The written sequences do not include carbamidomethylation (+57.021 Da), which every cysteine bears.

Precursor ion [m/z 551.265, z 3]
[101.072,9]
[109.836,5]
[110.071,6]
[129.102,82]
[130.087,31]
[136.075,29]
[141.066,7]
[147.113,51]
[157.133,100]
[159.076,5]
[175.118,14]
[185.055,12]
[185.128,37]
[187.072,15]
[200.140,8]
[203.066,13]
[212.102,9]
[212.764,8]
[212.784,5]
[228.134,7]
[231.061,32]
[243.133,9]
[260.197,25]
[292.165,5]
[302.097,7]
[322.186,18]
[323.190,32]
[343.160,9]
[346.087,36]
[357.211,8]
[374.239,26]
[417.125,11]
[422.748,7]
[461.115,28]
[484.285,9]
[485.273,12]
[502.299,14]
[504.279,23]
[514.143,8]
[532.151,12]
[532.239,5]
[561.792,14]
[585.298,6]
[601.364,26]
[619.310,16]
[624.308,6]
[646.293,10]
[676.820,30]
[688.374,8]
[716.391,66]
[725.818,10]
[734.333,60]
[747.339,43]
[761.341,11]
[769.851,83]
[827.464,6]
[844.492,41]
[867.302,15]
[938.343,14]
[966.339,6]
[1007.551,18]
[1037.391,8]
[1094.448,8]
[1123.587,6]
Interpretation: LADDDDYKDVQNLK (confident)
PTMs: none; Monoisotopic mass: 1650.7737 Da; Explained intensity: 78%; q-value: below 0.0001; Precursor neutral mass: 1650.773 Da; Residues the ladder does not order: none
Fragment annotation: 101.072: immonium Q, 129.102: y1-H2O, 130.087: y1-NH3, 136.075: immonium Y, 147.113: y1, 157.133: a2, 159.076: int. AD-CO, 185.128: b2, 187.072: int. AD, 200.140: int. VQ-CO, 203.066: int. DD-CO, 228.134: int. VQ, 231.061: int. DD, 260.197: y2, 292.165: int. YK, 302.097: int. ADD, 343.160: int. DVQ, 346.087: int. DDD, 357.211: y3-NH3, 374.239: y3, 417.125: int. ADDD, 422.748: y7++, 461.115: int. DDDD, 484.285: y4-H2O, 485.273: y4-NH3, 502.299: y4, 504.279: y8++, 561.792: y9++, 601.364: y5, 619.310: y10++, 676.820: y11++, 716.391: y6, 725.818: y12-NH3++, 734.333: y12++, 761.341: y13-NH3++, 769.851: y13++, 827.464: y7-NH3, 844.492: y7, 1007.551: y8

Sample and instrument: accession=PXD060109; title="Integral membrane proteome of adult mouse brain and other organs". The sample derives from Mus musculus. Experimental condition: genotype: wild type; material: heart; extract: integral membrane fraction (carbonate-extracted); time: adult. Digestion protease: trypsin.